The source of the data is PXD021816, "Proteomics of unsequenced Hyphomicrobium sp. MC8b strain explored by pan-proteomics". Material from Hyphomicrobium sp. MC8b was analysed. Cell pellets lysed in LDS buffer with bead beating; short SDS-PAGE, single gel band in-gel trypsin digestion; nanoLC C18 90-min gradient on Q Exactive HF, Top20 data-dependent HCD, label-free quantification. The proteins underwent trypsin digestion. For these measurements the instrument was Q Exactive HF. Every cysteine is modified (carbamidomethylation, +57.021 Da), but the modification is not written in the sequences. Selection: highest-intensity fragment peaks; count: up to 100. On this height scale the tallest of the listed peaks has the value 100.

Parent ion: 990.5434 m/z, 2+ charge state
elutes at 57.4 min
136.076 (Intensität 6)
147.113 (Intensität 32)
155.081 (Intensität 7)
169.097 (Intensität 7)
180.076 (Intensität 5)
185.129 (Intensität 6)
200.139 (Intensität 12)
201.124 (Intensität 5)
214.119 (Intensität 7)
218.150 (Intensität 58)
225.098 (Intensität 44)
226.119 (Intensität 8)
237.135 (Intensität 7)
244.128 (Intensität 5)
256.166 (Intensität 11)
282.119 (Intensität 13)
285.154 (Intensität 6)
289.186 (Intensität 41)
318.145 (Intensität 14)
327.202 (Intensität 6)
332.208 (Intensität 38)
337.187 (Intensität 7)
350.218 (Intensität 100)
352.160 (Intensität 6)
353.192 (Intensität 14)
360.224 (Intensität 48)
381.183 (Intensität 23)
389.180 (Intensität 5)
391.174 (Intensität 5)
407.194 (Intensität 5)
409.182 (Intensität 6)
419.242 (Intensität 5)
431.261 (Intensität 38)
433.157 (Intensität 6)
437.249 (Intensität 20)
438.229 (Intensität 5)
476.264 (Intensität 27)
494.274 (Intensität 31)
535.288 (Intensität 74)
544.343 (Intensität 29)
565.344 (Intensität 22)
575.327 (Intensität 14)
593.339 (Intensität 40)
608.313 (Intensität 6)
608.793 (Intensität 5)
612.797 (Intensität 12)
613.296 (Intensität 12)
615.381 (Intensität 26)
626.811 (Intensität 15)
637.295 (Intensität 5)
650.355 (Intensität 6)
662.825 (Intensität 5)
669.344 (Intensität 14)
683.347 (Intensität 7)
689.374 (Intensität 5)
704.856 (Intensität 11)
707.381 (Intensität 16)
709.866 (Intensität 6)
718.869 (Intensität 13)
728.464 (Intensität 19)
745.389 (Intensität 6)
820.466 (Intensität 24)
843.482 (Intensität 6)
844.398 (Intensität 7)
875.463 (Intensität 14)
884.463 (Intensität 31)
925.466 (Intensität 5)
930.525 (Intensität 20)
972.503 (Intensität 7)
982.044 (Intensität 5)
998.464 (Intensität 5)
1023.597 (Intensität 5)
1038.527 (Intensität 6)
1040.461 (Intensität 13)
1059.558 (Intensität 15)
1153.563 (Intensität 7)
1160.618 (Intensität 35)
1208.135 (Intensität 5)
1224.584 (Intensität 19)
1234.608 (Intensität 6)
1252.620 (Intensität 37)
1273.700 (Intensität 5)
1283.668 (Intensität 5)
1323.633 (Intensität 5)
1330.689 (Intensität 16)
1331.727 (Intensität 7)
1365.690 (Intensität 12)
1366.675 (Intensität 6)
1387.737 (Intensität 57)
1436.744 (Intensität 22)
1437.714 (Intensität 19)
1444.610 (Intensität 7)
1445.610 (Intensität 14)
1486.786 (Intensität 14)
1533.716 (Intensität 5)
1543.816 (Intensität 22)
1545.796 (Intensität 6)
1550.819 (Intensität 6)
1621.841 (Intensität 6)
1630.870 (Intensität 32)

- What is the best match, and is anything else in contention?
  * LVHSGVGGITESDIALAAAAK | 99%

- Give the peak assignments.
  350.218 b3, 218.150 y2, 1387.737 y15, 360.224 y4, 225.098 internal HS, 289.186 y3, 593.339 b6, 431.261 y5, 332.208 b3-18, 1252.620 b13, 1160.618 y12, 147.113 y1, 1630.870 y18, 494.274 b5, 884.463 y19(2+), 544.343 y6, 476.264 b5-18, 615.381 y7, 820.466 b9, 1543.816 y17, 1436.744 b15, 565.344 a6, 437.249 b4, 930.525 y10, 728.464 y8, 707.381 b8, 1059.558 y11, 626.811 b13(2+), 575.327 b6-18, 875.463 y19-18(2+), 282.119 internal HSG, 718.869 b15(2+), 200.139 y2-18, 1365.690 b14, 256.166 internal ALA, 226.119 internal SGV-18, 214.119 internal GVG, 237.135 internal VH, 683.347 b14(2+), 433.157 internal TESD, 327.202 internal VGGI, 1234.608 b13-18, 285.154 internal AAAA, 185.129 internal IA, 650.355 b7, 709.866 b15-18(2+), 843.482 y9, 1273.700 y13, 689.374 b8-18, 419.242 b4-18, 201.124 y2-17, 244.128 internal SGV